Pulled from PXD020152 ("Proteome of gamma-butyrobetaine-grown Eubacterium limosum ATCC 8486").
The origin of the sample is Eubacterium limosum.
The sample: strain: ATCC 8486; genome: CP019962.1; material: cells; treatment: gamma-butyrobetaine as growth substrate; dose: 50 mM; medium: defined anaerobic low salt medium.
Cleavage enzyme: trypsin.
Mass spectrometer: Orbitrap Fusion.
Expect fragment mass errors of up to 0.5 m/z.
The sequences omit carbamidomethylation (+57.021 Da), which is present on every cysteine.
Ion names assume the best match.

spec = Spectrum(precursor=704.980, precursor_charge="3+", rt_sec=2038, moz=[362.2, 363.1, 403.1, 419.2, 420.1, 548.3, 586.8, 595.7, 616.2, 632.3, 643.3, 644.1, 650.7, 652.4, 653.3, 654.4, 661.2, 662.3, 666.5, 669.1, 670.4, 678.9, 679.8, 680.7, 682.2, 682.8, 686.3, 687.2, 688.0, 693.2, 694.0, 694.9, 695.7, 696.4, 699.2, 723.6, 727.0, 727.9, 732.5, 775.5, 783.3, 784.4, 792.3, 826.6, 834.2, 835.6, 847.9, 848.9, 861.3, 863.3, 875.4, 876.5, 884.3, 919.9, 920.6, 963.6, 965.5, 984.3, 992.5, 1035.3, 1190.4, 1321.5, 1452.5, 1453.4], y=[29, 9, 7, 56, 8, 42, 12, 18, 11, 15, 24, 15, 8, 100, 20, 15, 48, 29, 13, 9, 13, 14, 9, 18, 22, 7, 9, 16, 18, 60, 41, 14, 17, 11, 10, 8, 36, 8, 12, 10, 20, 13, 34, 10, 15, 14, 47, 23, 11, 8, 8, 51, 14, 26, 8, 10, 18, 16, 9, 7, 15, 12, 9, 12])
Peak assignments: 362.2 y3; 419.2 y4; 548.3 y5; 792.3 y7; 992.5 y9; 835.6 y16^2; 632.3 b7; 834.2 b9; 1321.5 b14; 1452.5 b15; 727.0 b15^2; 783.3 b16^2; 847.9 b17^2; 876.5 b18^2; 643.3 y6-H2O; 732.5 y14-H2O^2; 1190.4 b13-H2O; 652.4 b14-H2O^2; 661.2 y6 or b14^2; 699.2 p-H2O^3; 363.1 y3 isotope; 420.1 y4 isotope
Peptide matches:
  AGEADGMAMEASSLMLEGSQK | very high
Calculated mass: 2111.9173 Da; Source protein: DUF6376 family protein (B2M23_13075, A0AAC9QUV8); Taxon: Eubacterium limosum; Neutral mass: 2111.918 Da